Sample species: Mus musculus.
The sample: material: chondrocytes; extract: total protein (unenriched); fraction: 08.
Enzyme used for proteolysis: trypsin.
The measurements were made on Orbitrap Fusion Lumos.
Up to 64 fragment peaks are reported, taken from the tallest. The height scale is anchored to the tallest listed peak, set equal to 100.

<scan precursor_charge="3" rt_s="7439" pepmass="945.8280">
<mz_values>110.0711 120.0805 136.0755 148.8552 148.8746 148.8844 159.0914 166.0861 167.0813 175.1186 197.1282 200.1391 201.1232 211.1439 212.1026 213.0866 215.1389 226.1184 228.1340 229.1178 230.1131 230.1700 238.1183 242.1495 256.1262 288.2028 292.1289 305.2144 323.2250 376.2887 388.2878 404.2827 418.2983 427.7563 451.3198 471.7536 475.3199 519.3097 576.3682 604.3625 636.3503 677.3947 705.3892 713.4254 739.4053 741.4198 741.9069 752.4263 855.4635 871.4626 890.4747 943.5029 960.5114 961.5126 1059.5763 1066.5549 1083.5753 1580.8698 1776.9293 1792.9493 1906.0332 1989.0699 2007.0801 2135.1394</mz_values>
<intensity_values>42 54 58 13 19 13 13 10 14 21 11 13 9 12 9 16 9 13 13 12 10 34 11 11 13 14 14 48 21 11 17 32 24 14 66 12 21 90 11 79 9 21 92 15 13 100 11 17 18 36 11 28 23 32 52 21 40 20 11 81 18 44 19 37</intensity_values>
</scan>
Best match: [+304.2071]-GLEHLLDENRVPDLTQMYQLF - very high
Modified residues: a TMTpro tag on the N-terminus | Calculated monoisotopic mass: 2834.4598 Da | Precursor error: +0.9 ppm | Backbone bonds with an ion: 10 of 20 | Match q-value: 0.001 | Observed mass: 2834.462 Da | Cleavage: one end was not made by the enzyme
Fragment ions: 741.42 = b4, 1792.95 = b13, 604.36 = b3, 136.08 = immonium Y, 120.08 = immonium F, 305.21 = cleaved tag, 1989.07 = b15-H2O, 110.07 = immonium H, 2135.14 = b16, 475.32 = b2, 1580.87 = b11, 2007.08 = b15, 1906.03 = b14, 713.43 = a4, 427.76 = b5 2+, 576.37 = a3, 166.09 = y1